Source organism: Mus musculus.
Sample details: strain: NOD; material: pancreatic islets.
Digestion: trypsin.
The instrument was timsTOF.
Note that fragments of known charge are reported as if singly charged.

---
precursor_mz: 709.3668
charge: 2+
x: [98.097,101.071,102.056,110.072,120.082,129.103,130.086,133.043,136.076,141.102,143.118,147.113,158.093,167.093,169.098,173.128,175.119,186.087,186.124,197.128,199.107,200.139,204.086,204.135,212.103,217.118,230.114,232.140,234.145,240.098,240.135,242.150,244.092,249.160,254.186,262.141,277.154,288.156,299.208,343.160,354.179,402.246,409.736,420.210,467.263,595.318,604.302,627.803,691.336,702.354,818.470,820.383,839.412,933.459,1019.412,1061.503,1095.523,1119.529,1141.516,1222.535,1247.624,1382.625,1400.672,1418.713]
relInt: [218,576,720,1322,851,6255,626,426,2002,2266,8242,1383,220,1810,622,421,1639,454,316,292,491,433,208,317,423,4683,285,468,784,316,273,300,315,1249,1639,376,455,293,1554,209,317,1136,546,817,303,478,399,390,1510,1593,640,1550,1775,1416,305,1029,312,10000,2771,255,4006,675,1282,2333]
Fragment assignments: 1119.529 -> y10 | 143.118 -> a1 | 1247.624 -> y11 | 175.119 -> y1 | 299.208 -> b2 | 820.383 -> y7 | 691.336 -> y6 | 933.459 -> y8 | 402.246 -> y3 | 102.056 -> immonium E | 101.071 -> immonium Q | 604.302 -> y5 | 467.263 -> b4-H2O | 158.093 -> y1-NH3 | 343.160 -> internal DQV
Proposed sequence: [+57.0215]-LKGELESSDQVR
Assignment confidence: moderate
Next best: LK[+57.0215]GELESSDQVR, very low
Neutral mass: 1416.719 Da